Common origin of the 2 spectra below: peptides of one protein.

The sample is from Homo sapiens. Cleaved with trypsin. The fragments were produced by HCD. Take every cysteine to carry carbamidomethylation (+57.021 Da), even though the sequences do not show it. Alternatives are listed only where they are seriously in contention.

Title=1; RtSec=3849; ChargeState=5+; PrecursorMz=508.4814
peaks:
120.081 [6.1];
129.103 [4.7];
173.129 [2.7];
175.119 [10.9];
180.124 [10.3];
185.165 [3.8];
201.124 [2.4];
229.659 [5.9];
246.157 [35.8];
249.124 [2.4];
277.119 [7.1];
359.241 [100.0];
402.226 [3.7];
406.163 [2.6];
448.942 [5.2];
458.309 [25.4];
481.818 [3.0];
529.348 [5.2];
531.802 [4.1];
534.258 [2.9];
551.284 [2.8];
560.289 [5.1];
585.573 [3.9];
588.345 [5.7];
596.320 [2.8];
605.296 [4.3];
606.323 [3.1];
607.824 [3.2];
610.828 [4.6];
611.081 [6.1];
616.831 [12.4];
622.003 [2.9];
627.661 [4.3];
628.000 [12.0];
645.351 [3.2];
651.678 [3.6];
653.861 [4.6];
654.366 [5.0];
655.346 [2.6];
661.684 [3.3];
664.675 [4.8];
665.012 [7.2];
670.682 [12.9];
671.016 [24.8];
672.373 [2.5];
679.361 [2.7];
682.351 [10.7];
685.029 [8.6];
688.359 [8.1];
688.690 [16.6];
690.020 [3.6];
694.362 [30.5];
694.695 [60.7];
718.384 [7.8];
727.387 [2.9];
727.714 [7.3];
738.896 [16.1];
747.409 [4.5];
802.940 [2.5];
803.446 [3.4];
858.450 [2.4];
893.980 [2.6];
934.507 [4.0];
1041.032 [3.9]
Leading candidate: VTAHWHKGTTLMIKFEEAVIAR
Match probability: 99%
Other candidates: n/a
Peak identities: 120.081 F immonium | 173.129 a2 | 175.119 y1 | 180.124 y3^2 | 201.124 b2 | 229.659 y4^2 | 246.157 y2 | 249.124 internal-FE-CO | 277.119 internal-FE | 359.241 y3 | 406.163 internal-FEE | 458.309 y4 | 529.348 y5 | 531.802 y9^2 | 534.258 internal-KFEE | 551.284 b10-H2O^2 | 560.289 b10^2 | 588.345 y10^2 | 607.824 b11-H2O^2 | 616.831 b11^2 | 627.661 b16^3 | 645.351 y11-NH3^2 | 653.861 y11^2 | 654.366 y11^2 isotope | 670.682 b17^3 | 671.016 b17^3 isotope | 682.351 b12^2 | 694.362 b18^3 | 694.695 b18^3 isotope | 727.387 b19^3 | 727.714 b19^3 isotope | 738.896 b13^2 | 802.940 b14^2 | 803.446 b14^2 isotope | 934.507 y8 | 1041.032 b18^2

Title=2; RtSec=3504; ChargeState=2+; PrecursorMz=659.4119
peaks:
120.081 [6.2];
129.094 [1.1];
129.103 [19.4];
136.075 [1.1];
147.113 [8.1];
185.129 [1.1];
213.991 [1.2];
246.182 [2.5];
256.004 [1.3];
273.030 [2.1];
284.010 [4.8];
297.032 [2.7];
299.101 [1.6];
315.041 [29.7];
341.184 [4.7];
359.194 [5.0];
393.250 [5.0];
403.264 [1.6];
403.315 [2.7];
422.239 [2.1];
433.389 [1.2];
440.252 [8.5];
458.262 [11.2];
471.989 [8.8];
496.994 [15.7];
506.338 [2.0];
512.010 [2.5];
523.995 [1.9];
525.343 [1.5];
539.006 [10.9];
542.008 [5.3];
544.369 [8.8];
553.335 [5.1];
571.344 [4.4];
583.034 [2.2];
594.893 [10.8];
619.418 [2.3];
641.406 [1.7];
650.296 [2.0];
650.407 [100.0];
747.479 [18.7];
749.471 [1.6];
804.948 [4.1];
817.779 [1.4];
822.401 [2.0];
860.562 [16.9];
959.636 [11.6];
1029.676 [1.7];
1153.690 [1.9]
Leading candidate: ETKVLGALLFVK
Match probability: 99%
Other candidates: n/a
Peak identities: 120.081 F immonium | 129.103 y1-H2O | 147.113 y1 | 185.129 internal-AL | 246.182 y2 | 341.184 b3-H2O | 359.194 b3 | 393.250 y3 | 440.252 b4-H2O | 458.262 b4 | 506.338 y4 | 544.369 y10^2 | 553.335 b5-H2O | 571.344 b5 | 594.893 y11^2 | 619.418 y5 | 650.407 precursor-H2O^2 | 747.479 y7 | 860.562 y8 | 959.636 y9

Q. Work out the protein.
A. Trafficking protein particle complex subunit 5 (TRAPPC5, Q8IUR0).

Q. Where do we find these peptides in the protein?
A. ETKVLGALLFVK (79-90), VTAHWHKGTTLMIKFEEAVIAR (160-181).

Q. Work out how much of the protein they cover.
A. That is 34 of 188 residues, so 18%.